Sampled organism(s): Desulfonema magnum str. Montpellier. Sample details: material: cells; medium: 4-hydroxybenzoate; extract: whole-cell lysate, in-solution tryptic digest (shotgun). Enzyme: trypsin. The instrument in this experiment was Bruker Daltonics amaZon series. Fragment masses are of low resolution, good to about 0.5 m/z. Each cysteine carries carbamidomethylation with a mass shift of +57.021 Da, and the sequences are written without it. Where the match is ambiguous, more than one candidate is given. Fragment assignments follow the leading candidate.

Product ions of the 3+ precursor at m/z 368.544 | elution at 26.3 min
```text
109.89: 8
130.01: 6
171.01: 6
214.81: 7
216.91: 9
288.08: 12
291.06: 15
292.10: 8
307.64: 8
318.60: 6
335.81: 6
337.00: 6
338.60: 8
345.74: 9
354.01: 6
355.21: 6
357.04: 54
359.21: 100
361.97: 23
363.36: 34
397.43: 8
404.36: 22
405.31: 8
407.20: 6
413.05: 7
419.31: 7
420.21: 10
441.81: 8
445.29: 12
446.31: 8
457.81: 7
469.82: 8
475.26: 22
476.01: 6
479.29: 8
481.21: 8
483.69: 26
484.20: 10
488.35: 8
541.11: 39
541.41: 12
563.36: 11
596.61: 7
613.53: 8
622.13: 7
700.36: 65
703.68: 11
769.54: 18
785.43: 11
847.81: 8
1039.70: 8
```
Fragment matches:
ion	m/z
y3 +SGK	291.06
y4 +I	404.36
y5 +H	541.11
y7 2+ +LA	363.36
y8 2+ +I	420.21
y9 2+ +Q	483.69
b5	563.36
b6 +H	700.36
b7 2+ +I	407.20
b9 2+ +SG	479.29
y1-NH3	130.01
b8-H2O 2+	441.81
y4 isotope	405.31
Match: HQILAHISGK
Probability: 0.99
Competing matches: nothing close
Molecular formula: C49H82N16O13 | Theoretical neutral mass: 1102.6247 Da | Bonds covered: 7 of 9 | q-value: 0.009 | Organism: Desulfonema magnum | Residues the ladder does not order: L4-A5, S8-G9